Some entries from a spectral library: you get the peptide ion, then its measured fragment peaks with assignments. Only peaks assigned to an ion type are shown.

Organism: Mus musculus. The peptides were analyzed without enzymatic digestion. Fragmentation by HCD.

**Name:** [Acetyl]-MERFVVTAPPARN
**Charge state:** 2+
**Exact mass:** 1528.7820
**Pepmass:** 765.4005
No.	m/e	INTENSITY	Ion
1	120.081	9.52	F immonium
2	174.059	5.53	b1
3	459.203	8.50	b3
4	537.279	15.82	b9^2
5	554.305	13.30	y5
6	589.245	10.57	b4-NH3
7	605.839	4.58	y11-NH3^2
8	614.352	10.29	y11^2
9	688.314	5.29	b5-NH3
10	699.373	17.26	b12^2
11	708.378	63.39	y7-H2O
12	726.391	5.89	y7
13	756.397	4.57	parent-H2O^2
14	756.886	100.00	parent-NH3^2
15	825.460	6.39	y8
16	924.528	5.66	y9
17	948.499	5.57	a8
18	976.493	19.57	b8
19	1071.597	6.05	y10
$$$$
Conf.: 0.99